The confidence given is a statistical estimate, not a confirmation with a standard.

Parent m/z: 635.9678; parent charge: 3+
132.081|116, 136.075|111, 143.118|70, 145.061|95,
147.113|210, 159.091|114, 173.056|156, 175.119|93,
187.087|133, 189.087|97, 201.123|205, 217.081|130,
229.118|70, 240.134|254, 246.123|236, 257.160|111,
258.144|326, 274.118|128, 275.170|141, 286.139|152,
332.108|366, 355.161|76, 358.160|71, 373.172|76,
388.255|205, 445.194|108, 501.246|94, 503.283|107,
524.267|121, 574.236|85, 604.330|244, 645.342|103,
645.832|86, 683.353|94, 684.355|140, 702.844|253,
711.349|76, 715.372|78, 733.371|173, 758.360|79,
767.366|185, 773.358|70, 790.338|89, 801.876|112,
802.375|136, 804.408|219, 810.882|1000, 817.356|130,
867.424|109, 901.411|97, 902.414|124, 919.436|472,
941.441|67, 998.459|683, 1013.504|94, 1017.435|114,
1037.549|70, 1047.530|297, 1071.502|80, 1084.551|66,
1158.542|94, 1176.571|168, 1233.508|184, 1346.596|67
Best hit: DGLSEDLEKDAETDLQK
Reliability: very high
PTMs: none
Formula: C78H128N20O35
Theoretical neutral mass: 1904.8851 Da
Precursor mass error: -1.8 ppm
Share of listed intensity explained: 62%
Bond coverage: 14 of 16
Protein: Ribosome-recycling factor (frr, D8DZX2)
Species: Segatella baroniae
Measured neutral mass: 1904.882 Da
Order taken from the database: D1-G2, D6-L7
Fragment ions: 810.882 (y14++) | 919.436 (y8+) | 332.108 (internal-SED) | 258.144 (a3+) | 1047.530 (y9+) | 702.844 (y12++) | 604.330 (y5+) | 804.408 (y7+) | 147.113 (y1+) | 388.255 (y3+) | 201.123 (internal-LS) | 767.366 (y13++) | 733.371 (y6+) | 1176.571 (y10+) | 173.056 (b2+) | 286.139 (b3+) | 275.170 (y2+) | 802.375 (y14-NH3++) | 217.081 (internal-SE) | 902.414 (y8-NH3+) | 524.267 (y9++) | 801.876 (y14-H2O++) | 257.160 (y2-H2O+) | 867.424 (y15++) | 445.194 (internal-LSED) | 503.283 (y4+) | 189.087 (internal-SE-CO) | 145.061 (a2+) | 758.360 (y13-H2O++) | 355.161 (b4-H2O+) | 373.172 (b4+) | 358.160 (internal-EDL) | 229.118 (internal-DL)

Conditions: Sample origin: Segatella baroniae B14. Sample details: strain: B14; material: cells; medium: M2-B. Enzyme used for proteolysis: trypsin. Recorded with HCD fragmentation (instrument: Q Exactive HF).